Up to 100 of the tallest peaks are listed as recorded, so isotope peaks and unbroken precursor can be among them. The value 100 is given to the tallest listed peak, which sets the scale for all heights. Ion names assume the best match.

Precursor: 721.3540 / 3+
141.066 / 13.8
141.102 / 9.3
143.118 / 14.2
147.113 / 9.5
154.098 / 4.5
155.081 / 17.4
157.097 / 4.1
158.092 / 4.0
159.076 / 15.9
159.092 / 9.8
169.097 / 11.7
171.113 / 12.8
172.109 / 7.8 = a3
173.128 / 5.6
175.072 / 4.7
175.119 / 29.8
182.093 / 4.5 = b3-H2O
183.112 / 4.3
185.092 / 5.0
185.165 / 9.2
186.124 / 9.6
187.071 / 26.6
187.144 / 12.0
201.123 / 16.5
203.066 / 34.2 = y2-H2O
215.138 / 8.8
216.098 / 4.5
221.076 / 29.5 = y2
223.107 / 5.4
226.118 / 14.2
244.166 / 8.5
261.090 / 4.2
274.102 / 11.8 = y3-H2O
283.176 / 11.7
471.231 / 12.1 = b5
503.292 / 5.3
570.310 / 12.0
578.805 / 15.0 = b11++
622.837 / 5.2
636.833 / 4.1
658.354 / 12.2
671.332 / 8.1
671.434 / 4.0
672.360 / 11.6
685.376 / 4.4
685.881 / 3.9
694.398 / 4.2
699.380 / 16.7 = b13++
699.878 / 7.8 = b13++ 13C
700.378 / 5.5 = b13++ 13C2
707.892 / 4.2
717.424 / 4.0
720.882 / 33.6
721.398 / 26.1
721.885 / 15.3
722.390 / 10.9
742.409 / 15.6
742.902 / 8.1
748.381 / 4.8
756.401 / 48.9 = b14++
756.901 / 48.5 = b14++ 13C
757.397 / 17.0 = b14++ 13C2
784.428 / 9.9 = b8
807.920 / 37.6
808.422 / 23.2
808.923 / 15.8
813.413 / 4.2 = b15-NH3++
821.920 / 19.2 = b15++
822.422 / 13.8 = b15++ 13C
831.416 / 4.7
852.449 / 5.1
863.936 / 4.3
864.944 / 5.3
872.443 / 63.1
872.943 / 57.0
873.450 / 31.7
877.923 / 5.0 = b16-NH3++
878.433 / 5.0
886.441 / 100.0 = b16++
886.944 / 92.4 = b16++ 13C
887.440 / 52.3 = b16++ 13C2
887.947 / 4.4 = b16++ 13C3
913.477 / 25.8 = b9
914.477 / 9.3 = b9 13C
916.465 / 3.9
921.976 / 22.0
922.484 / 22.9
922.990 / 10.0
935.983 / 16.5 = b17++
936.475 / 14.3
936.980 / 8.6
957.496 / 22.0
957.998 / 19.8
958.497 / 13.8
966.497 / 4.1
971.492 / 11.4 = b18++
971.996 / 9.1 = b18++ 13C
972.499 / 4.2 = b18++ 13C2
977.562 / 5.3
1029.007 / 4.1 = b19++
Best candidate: GAARDVTLESRLQNMEVADS (very high, 99%)
Modified residues: none
Chemical formula: C87H148N28O34S
Monoisotopic mass: 2161.0433 Da

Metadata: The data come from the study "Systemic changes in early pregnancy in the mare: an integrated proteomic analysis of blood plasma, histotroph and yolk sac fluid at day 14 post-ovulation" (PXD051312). The sample originates from Equus caballus. For digestion, trypsin was used. Ions fragmented via HCD.